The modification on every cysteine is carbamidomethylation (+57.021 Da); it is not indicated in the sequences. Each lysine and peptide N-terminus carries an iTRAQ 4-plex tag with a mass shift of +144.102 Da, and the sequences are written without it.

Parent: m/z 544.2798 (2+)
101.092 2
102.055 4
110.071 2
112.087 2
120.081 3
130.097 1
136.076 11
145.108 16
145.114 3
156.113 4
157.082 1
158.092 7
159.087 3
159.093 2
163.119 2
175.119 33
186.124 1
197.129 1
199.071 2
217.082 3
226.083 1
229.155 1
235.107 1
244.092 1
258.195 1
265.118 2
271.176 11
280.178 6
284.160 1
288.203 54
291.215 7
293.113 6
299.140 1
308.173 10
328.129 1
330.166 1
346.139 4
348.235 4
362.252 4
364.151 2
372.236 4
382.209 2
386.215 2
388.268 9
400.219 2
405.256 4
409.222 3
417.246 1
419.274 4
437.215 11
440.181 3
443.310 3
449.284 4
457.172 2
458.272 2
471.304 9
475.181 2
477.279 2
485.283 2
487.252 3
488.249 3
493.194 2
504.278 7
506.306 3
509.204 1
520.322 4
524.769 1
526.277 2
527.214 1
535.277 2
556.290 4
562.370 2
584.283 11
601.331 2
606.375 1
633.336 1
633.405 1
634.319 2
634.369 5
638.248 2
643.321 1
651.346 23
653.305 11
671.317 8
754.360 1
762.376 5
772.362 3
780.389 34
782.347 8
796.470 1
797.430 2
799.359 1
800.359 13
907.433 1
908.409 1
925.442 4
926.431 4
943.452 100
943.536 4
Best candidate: YEFSEIR, near certain, 99%
Modified residues: only the fixed ones | Calculated monoisotopic mass: 1086.5468 Da | Precursor error: -1.6 ppm | Bonds covered: 6 of 6 | Source protein: Protein disulfide isomerase Creld2 (Creld2, Q9CYA0) | Residues: 66-72 | Protein's organism: Mus musculus | Stretches of unproven order: none
Marked peaks: 102.055 (Imm-E) | 112.087 (Imm-R-NH3) | 120.081 (Imm-F) | 136.076 (Imm-Y) | 145.108 (cleaved tag) | 158.092 (y1-NH3) | 175.119 (y1) | 199.071 (int(SE-H2O)) | 217.082 (int(SE)) | 235.107 (int(FS)) | 271.176 (y2-NH3) | 280.178 (a1) | 288.203 (y2) | 308.173 (b1) | 330.166 (int(SEI)) | 346.139 (int(EFS-H2O)) | 364.151 (int(EFS)) | 400.219 (y3-NH3) | 409.222 (a2) | 417.246 (y3) | 437.215 (b2) | 487.252 (y4-NH3) | 493.194 (int(EFSE)) | 504.278 (y4) | 535.277 (parent-H2O++) | 556.290 (a3) | 584.283 (b3) | 633.336 (y5-H2O) | 634.319 (y5-NH3) | 643.321 (a4) | 651.346 (y5) | 653.305 (b4-H2O) | 671.317 (b4) | 762.376 (y6-H2O) | 772.362 (a5) | 780.389 (y6) | 782.347 (b5-H2O) | 800.359 (b5)

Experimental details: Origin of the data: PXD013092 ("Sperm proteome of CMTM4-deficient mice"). The specimen is from Mus musculus. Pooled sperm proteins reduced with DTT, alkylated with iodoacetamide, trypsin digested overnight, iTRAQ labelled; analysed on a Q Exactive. Sample conditions: material: sperm; itraq mix: Cmtm4 knockout and wild type. Proteins were cut into peptides with trypsin. Instrument of acquisition: Q Exactive.